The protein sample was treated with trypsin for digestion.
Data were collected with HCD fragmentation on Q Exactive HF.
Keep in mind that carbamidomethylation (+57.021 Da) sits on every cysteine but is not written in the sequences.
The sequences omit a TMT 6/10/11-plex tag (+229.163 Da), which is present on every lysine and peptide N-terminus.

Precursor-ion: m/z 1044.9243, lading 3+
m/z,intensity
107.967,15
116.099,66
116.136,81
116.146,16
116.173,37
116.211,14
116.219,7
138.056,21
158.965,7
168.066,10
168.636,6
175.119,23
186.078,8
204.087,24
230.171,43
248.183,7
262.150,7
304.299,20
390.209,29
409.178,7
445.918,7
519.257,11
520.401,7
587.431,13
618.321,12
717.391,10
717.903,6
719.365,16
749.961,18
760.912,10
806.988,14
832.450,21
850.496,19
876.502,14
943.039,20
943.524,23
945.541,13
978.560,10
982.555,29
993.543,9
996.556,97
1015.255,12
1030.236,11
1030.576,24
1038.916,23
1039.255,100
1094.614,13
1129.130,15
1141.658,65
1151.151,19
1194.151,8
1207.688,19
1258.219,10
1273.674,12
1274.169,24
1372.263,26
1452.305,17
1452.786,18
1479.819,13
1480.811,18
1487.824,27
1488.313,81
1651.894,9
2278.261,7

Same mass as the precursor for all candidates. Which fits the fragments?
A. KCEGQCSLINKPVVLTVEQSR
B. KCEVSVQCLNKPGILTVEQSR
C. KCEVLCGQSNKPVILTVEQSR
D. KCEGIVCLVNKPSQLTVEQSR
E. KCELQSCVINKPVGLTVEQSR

C fits best.

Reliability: very strong, 99%
Marked peaks: 175.119 y1 | 230.171 cleaved tag | 262.150 y2 | 390.209 y3 | 519.257 y4 | 587.431 b1 | 618.321 y5 | 717.391 b8^2 | 719.365 y6 | 749.961 y11^2 | 760.912 b9^2 | 806.988 y12^2 | 832.450 y7 | 850.496 y13^2 | 876.502 b3 | 943.039 y15^2 | 945.541 y8 | 996.556 b11^2 | 1038.916 precursor-H2O^3 | 1039.255 precursor-NH3^3 | 1094.614 b13^2 | 1129.130 y18^2 | 1141.658 y10 | 1151.151 b14^2 | 1207.688 b15^2 | 1258.219 b16^2 | 1273.674 y20^2 | 1274.169 y20^2 iso1 | 1372.263 b18^2 | 1479.819 b20^2